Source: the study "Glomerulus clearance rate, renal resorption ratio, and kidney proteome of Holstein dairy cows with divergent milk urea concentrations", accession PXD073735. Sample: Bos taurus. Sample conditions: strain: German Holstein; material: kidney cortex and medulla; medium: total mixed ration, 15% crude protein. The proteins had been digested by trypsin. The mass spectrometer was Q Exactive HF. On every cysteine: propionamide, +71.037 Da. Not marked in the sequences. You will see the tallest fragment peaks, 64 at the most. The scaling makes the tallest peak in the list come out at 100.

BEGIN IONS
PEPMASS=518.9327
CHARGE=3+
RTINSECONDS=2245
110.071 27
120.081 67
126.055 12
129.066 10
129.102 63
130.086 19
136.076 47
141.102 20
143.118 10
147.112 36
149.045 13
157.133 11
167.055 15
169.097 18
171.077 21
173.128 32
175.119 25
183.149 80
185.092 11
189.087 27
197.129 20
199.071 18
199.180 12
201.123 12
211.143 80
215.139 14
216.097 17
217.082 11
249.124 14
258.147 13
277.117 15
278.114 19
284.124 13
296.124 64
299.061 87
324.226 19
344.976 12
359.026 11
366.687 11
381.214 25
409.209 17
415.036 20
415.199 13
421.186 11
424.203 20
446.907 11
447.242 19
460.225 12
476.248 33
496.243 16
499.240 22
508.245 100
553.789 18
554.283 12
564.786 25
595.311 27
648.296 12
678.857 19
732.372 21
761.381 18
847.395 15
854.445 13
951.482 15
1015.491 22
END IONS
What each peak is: {"Imm-H": 110.07, "y1-H2O": 129.10, "y1-NH3": 130.09, "y1": 147.11, "a2": 189.09, "b2-H2O": 199.07, "b2": 217.08, "PAN[Deamidated] internal": 284.12, "b3-H2O": 296.12, "PLL internal": 324.23, "y6++": 366.69, "b4-H2O": 409.21, "y7-H2O++": 415.20, "PAN[Deamidated]H internal": 421.19, "y7++": 424.20, "y12+++": 446.91, "y9-CH4SO++": 476.25, "y4": 496.24, "y9-H2O++": 499.24, "y9++": 508.25, "y10++": 564.79, "y5": 595.31, "y6": 732.37, "y7": 847.40, "y9-CH4SO": 951.48, "y9": 1015.49}
Candidate: ESPLLPAN[Deamidated]HVTM[Oxidation]TK
Conf.: 0.99
Lower-ranked matches: none
Modifications: deamidation on N8 and oxidation on M12
Molecular formula: C67H111N17O23S
Calculated mass: 1553.7759 Da
Error: +0.2 ppm
Backbone bonds with an ion: 8 of 13
Source protein: Isoleucine--tRNA ligase, mitochondrial (IARS2, G3MWG4)
Species: Bos taurus
Residues whose order the peaks leave open: E1-S2, P3-L4, P6-A7, T11-T13